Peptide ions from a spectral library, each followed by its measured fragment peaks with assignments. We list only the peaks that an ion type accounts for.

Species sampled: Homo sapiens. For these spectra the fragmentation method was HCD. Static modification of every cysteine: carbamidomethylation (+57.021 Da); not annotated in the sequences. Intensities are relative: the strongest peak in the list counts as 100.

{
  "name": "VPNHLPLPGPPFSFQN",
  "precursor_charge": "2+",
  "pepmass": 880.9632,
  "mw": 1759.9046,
  "m_z": [120.082, 243.110, 244.093, 261.121, 276.135, 349.160, 420.238, 448.230, 462.248, 496.259, 511.797, 533.322, 561.317, 583.291, 658.368, 668.364, 672.384, 677.372, 704.340, 739.343, 743.459, 771.454, 819.373, 836.398, 925.530, 973.447, 990.473, 1022.583, 1266.704, 1335.719, 1353.737, 1500.816],
  "intensity": [18, 37, 29, 25, 20, 16, 9, 19, 43, 20, 10, 31, 88, 11, 14, 12, 16, 9, 16, 10, 21, 100, 18, 49, 35, 23, 79, 8, 15, 8, 8, 9],
  "label": ["Imm-F", "y2-18", "y2-17", "y2", "internal FQ", "internal PNH", "a4", "b4", "internal PNHL", "internal PGPPF", "b10(2+)", "a5", "b5", "internal PGPPFS", "b6", "b13-18(2+)", "internal PNHLPL", "b13(2+)", "internal PPFSFQ", "y6", "a7", "b7", "y7-17", "y7", "b9", "y9-17", "y9", "b10", "b12", "b13-18", "b13", "b14"]
}
Confidence: 99%

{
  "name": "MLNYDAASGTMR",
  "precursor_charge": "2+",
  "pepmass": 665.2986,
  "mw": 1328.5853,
  "m_z": [136.076, 175.118, 217.137, 228.135, 233.094, 245.131, 250.118, 278.113, 359.174, 393.142, 464.228, 551.260, 622.296, 637.267, 693.333, 808.359, 971.424, 1068.436, 1085.465, 1198.556],
  "intensity": [13, 14, 100, 9, 3, 34, 27, 12, 32, 8, 13, 26, 44, 2, 64, 86, 57, 16, 77, 11],
  "label": ["Imm-Y", "y1", "a2", "internal LN", "internal TM", "b2", "internal NY-28", "internal NY", "b3", "internal NYD", "y4", "y5", "y6", "b5", "y7", "y8", "y9", "y10-17", "y10", "y11"]
}
Confidence: 99%

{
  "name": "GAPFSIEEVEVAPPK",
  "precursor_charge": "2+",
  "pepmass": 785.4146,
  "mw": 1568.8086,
  "m_z": [120.081, 129.103, 147.113, 173.130, 198.124, 201.124, 217.135, 226.120, 243.135, 244.167, 245.130, 314.151, 332.162, 341.220, 412.257, 574.287, 640.370, 868.483, 997.529, 1110.611, 1197.641, 1344.709],
  "intensity": [17, 5, 8, 5, 8, 8, 43, 74, 5, 26, 24, 13, 17, 100, 21, 5, 5, 7, 17, 7, 23, 6],
  "label": ["Imm-F", "y1-18", "y1", "internal SI-28", "a3", "internal SI", "internal PF-28", "b3", "internal IE", "y2", "internal PF", "internal PFS-18", "internal PFS", "y3", "y4", "internal PFSIE", "y6", "y8", "y9", "y10", "y11", "y12"]
}
Confidence: 99%

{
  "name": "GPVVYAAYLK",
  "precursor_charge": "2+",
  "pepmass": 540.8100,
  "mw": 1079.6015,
  "m_z": [127.087, 129.102, 136.076, 147.113, 155.082, 226.156, 254.151, 260.197, 306.146, 423.260, 565.341, 728.398, 827.470, 926.534],
  "intensity": [57, 19, 28, 22, 100, 25, 57, 18, 24, 20, 33, 71, 83, 29],
  "label": ["a2", "y1-18", "Imm-Y", "y1", "b2", "a3", "b3", "y2", "internal YAA", "y3", "y5", "y6", "y7", "y8"]
}
Confidence: 99%